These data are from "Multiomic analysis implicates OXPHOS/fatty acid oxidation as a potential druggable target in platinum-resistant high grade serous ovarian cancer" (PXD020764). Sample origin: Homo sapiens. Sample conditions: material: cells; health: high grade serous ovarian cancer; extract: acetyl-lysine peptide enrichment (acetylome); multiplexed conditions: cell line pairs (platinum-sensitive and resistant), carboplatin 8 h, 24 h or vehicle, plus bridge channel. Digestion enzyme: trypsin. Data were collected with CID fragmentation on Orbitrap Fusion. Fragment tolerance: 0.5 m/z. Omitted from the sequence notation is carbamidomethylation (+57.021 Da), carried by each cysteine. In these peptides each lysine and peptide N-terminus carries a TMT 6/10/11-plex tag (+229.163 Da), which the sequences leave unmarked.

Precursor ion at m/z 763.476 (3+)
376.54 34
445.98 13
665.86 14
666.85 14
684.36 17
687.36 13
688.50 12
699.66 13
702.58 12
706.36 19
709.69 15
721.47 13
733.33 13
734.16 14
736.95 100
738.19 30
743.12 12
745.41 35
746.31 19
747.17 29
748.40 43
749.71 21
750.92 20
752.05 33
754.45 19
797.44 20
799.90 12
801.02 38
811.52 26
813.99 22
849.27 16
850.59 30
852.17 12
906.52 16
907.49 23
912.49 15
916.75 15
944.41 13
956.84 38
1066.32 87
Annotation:
956.84	b15²⁺
376.54	y1
797.44	b5
684.36	b4
906.52	b14²⁺
916.75	y14²⁺
944.41	b6
445.98	y6²⁺
Plausible peptides: {"NLNLIFIVLETGRVTK": "90%"}
Mods: only the fixed ones
Molecular formula: C100[13C]8H184N24[15N]2O27
Calculated mass: 2287.4033 Da
Share of listed intensity explained: 17%
Backbone bonds with an ion: 7 of 15
Protein match: SOSS complex subunit B1 (NABP2, Q9BQ15)
Species: Homo sapiens
Neutral mass: 2287.406 Da
Residues the ladder does not order: N1-L2, N3-L4, I7-E10, T11-V14